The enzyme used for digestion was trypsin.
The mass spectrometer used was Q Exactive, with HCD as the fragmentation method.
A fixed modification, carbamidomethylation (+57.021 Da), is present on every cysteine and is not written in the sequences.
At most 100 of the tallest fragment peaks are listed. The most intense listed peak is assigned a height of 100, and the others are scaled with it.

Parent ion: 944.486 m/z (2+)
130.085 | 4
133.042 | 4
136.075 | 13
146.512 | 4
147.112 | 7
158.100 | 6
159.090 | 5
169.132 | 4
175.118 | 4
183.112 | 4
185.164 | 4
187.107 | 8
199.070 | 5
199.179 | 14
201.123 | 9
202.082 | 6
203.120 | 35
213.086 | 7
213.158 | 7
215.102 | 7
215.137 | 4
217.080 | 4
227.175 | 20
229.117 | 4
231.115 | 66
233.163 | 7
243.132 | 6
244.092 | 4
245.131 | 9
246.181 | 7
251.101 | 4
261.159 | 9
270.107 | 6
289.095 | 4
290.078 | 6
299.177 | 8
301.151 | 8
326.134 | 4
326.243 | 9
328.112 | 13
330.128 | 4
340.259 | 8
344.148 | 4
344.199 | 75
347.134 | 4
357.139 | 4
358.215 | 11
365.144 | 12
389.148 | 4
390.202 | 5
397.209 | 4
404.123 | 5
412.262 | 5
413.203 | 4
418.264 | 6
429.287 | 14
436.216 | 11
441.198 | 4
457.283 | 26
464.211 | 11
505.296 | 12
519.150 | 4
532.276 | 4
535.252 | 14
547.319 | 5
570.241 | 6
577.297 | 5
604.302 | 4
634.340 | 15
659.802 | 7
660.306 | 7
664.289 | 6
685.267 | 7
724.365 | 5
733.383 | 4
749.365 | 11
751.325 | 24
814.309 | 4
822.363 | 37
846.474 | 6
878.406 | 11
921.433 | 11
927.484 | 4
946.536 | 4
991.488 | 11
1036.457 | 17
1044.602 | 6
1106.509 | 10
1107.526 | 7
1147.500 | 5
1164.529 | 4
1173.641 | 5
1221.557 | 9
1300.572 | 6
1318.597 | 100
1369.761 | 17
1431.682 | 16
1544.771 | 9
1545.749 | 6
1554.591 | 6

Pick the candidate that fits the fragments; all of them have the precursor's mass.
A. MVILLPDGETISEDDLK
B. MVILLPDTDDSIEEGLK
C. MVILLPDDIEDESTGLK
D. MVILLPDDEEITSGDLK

Answer: C
How many b and y ions match? 10 for A, 10 for B, 15 for C and 11 for D.

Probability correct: 99%
What each peak is:
130.085: y1-17
147.112: y1
185.164: internal-VI-28
199.070: internal-ES-18
199.179: internal-IL-28
201.123: internal-DI-28
203.120: a2
213.086: internal-PD
213.158: internal-VI
215.137: internal-IE-28
217.080: internal-ES
227.175: internal-IL
229.117: internal-DI
231.115: b2
243.132: internal-IE
326.243: internal-VIL
328.112: internal-PDD
340.259: internal-ILL
344.199: b3
418.264: y4
429.287: a4
441.198: internal-LPDD
457.283: b4
505.296: y5
570.241: internal-PDDIE
634.340: y6
659.802: y12^2+
660.306: y12^2+ M+1
685.267: internal-PDDIED
749.365: y7
878.406: y8
991.488: y9
1106.509: y10
1318.597: y12
1431.682: y13
1544.771: y14